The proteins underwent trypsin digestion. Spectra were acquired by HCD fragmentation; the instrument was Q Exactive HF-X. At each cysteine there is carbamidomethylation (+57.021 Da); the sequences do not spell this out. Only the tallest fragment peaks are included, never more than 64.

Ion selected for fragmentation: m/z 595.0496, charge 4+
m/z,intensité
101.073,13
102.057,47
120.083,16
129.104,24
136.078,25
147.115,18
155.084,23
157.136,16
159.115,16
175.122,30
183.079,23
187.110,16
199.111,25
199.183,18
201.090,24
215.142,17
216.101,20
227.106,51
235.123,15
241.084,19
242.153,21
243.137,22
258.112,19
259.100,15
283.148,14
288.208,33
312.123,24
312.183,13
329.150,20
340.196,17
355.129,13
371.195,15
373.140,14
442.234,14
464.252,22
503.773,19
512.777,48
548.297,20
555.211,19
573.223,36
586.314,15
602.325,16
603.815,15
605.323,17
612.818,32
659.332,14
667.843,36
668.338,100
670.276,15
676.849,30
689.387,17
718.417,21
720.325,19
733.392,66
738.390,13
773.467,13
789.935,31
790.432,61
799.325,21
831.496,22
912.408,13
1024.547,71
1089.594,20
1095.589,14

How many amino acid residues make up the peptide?
A total of 20 residues.

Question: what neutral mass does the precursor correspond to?
A neutral mass of 2376.169 Da follows from (m/z − 1.00728) × 4.

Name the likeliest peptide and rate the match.
#1 EAEENPEIIQEAPHTTYIHR, 99%

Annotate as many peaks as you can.
101.073 [imm Q] | 102.057 [a1] | 136.078 [imm Y] | 175.122 [y1] | 183.079 [b2-H2O] | 199.111 [internal PE-CO] | 201.090 [b2] | 215.142 [internal EI-CO] | 227.106 [internal PE] | 235.123 [internal PH] | 242.153 [internal IQ] | 243.137 [internal EI] | 258.112 [internal QE] | 312.123 [b3-H2O] | 312.183 [y2] | 329.150 [internal QEA] | 355.129 [internal EEN-H2O] | 373.140 [internal EEN] | 442.234 [internal IQEA] | 464.252 [y7²⁺] | 503.773 [y8-H2O²⁺] | 512.777 [y8²⁺] | 548.297 [y9²⁺] | 555.211 [b5-H2O] | 573.223 [b5] | 602.325 [y15³⁺] | 603.815 [y10-H2O²⁺] | 612.818 [y10²⁺] | 667.843 [y11-H2O²⁺] | 668.338 [y11-NH3²⁺] | 670.276 [b6] | 676.849 [y11²⁺] | 689.387 [y5] | 733.392 [y12²⁺] | 789.935 [y13²⁺] | 790.432 [y6] | 799.325 [b7] | 912.408 [b8] | 1024.547 [y8] | 1095.589 [y9]

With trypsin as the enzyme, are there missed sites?
It has none.

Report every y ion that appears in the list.
y1, y2, y5, y6, y7, y8, y9, y10, y11, y12, y13 and y15.